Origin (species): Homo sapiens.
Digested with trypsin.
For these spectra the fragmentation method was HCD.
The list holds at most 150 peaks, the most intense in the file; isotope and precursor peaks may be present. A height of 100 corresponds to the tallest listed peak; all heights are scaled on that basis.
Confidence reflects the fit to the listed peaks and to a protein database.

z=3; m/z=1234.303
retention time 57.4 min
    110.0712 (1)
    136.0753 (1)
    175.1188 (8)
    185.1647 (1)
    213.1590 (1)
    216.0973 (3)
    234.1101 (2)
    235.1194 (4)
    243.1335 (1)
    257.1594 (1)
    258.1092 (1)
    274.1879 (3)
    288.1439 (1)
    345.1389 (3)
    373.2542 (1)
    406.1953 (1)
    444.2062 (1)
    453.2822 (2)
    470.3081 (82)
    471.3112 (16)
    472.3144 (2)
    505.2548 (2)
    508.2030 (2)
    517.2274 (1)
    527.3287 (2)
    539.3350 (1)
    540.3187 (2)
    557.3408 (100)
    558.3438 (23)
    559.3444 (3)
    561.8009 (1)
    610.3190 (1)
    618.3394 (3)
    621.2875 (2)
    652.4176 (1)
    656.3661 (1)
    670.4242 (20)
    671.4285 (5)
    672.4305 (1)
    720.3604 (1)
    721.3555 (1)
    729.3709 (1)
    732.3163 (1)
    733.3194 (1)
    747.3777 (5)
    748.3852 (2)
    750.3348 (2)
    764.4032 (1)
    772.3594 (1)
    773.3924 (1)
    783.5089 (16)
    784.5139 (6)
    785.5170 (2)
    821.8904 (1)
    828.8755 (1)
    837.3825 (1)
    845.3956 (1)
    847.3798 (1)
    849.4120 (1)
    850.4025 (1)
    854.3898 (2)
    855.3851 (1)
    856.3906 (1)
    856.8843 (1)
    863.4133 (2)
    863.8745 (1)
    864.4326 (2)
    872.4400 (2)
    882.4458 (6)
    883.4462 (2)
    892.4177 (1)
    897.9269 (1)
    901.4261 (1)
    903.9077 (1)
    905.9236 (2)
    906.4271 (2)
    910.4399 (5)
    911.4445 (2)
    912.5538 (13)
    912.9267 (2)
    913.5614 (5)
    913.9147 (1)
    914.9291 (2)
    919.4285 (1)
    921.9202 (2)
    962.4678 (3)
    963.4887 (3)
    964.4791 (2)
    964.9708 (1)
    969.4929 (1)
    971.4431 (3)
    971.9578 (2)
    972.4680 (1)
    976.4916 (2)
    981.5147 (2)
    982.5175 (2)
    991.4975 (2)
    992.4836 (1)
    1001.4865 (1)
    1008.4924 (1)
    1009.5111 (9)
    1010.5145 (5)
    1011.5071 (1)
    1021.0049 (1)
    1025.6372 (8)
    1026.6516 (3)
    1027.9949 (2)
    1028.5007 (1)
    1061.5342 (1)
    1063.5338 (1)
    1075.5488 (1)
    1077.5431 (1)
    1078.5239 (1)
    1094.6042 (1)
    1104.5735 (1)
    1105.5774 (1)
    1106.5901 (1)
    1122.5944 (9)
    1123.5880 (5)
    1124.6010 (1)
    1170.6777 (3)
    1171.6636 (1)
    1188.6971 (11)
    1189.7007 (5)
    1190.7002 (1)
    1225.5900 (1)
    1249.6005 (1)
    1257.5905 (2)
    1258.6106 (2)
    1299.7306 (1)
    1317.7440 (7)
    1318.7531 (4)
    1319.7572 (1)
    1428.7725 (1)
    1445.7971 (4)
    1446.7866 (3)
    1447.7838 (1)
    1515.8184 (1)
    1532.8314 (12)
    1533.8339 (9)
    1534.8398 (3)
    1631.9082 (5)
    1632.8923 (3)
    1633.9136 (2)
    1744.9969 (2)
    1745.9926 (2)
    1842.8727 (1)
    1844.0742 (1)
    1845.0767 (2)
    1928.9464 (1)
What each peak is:
* 175.1188 = y1+ +R
* 274.1879 = y2+ +V
* 373.2542 = y3+ +V
* 470.3081 = y4+ +P
* 557.3408 = y5+ +S
* 670.4242 = y6+ +L
* 783.5089 = y7+ +L
* 912.5538 = y8+ +E
* 1025.6372 = y9+ +L
* 1188.6971 = y10+ +Y
* 1317.7440 = y11+ +E
* 1445.7971 = y12+ +Q
* 1532.8314 = y13+ +S
* 235.1194 = b2+ +HP
* 505.2548 = b5+ +AAQ
* 618.3394 = b6+ +L
* 747.3777 = b7+ +E
* 910.4399 = b8+ +Y
* 1009.5111 = b9+ +V
* 1122.5944 = b10+ +I
* 561.8009 = b10++
* 257.1594 = y2-NH3+
* 453.2822 = y4-NH3+
* 539.3350 = y5-H2O+
* 540.3187 = y5-NH3+
* 652.4176 = y6-H2O+
* 1170.6777 = y10-H2O+
* 1171.6636 = y10-NH3+
* 1299.7306 = y11-H2O+
* 1428.7725 = y12-NH3+
* 1515.8184 = y13-NH3+
* 288.1439 = b3-H2O+
* 729.3709 = b7-H2O+
* 991.4975 = b9-H2O+
* 992.4836 = b9-NH3+
* 1104.5735 = b10-H2O+
* 1105.5774 = b10-NH3+
* 882.4458 = a8+
* 981.5147 = a9+
* 1094.6042 = a10+
* 185.1647 = internal VI-CO
* 213.1590 = internal VI
* 216.0973 = internal SQ
* 243.1335 = internal LE
* 258.1092 = internal QE
* 345.1389 = internal SQE
* 406.1953 = internal LEY
* 508.2030 = internal SQEY
* 610.3190 = internal PAAQLE
* 110.0712 = imm(H)
* 136.0753 = imm(Y)
* 471.3112 = y4+ 13C
* 472.3144 = y4+ 13C2
* 558.3438 = y5+ 13C
* 559.3444 = y5+ 13C2
* 671.4285 = y6+ 13C
* 672.4305 = y6+ 13C2
* 748.3852 = b7+ 13C
* 784.5139 = y7+ 13C
* 785.5170 = y7+ 13C2
* 883.4462 = a8+ 13C
* 911.4445 = b8+ 13C
* 913.5614 = y8+ 13C
* 982.5175 = a9+ 13C
* 1010.5145 = b9+ 13C
* 1106.5901 = b10-NH3+ 13C
* 1123.5880 = b10+ 13C
* 1124.6010 = b10+ 13C2
* 1189.7007 = y10+ 13C
* 1190.7002 = y10+ 13C2
* 1318.7531 = y11+ 13C
* 1319.7572 = y11+ 13C2
* 1533.8339 = y13+ 13C
* 1534.8398 = y13+ 13C2
Ranked matches: {"HPAAQLEYVIC(cam)DSQSSVVLASQEYLELLSPVVR": "99%"}
Modified residues: carbamidomethylation on C11
Chemical formula: C164H262N42O53S
Calculated monoisotopic mass: 3699.8818 Da
Protein: Malonate--CoA ligase ACSF3, mitochondrial (ACSF3, Q4G176)
Protein positions: 129-161
Organism: Homo sapiens
Stretches of unproven order: H1-P2, A3-Q5, C11-A20